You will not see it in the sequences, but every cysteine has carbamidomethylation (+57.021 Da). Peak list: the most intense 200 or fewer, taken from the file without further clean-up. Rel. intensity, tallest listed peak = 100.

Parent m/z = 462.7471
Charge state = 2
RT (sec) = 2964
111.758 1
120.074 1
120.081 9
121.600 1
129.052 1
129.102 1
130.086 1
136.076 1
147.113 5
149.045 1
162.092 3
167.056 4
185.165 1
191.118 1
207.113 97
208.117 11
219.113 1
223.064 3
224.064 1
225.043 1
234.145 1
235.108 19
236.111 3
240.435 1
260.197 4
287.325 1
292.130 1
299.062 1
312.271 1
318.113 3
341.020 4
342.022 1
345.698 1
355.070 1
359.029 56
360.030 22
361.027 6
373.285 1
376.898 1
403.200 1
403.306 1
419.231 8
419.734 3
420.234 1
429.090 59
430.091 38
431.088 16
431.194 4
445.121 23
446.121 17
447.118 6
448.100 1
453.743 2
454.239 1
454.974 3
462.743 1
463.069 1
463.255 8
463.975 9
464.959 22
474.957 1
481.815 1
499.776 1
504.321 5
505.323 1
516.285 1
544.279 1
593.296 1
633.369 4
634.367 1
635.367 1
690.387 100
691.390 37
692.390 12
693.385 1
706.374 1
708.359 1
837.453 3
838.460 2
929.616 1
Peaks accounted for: 147.113 = y(1) +K, 260.197 = y(2) +L, 373.285 = y(3) +L, 504.321 = y(4) +M, 633.369 = y(5) +Q[+0.9840], 690.387 = y(6) +G, 345.698 = y(6)^2+, 837.453 = y(7) +F, 419.231 = y(7)^2+, 235.108 = b(2) +SF, 292.130 = b(3) +G, 129.102 = y(1)-H2O, 130.086 = y(1)-NH3, 207.113 = a(2), 453.743 = p-H2O^2+, 454.239 = p-NH3^2+, 318.113 = int. GQ[+0.9840]M, 431.194 = int. GQ[+0.9840]ML, 120.081 = F immonium, 208.117 = a(2) M+1, 236.111 = b(2) M+1, 419.734 = y(7)^2+ M+1, 420.234 = y(7)^2+ M+2, 505.323 = y(4) M+1, 634.367 = y(5) M+1, 691.390 = y(6) M+1, 692.390 = y(6) M+2, 838.460 = y(7) M+1
Assignment: SFGQ[+0.9840]MLLK
Chance of being right: 99%
Modified residues: deamidation on Q4
Mass error: +1.1 ppm
Protein: Centromere/kinetochore protein zw10 homolog (ZW10, O43264)
Residues: 243-250
Precursor neutral mass: 923.480 Da
Residues whose order the peaks leave open: none

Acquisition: Origin (species): Homo sapiens. Proteolysis was carried out with trypsin. Tandem mass spectra were obtained by HCD.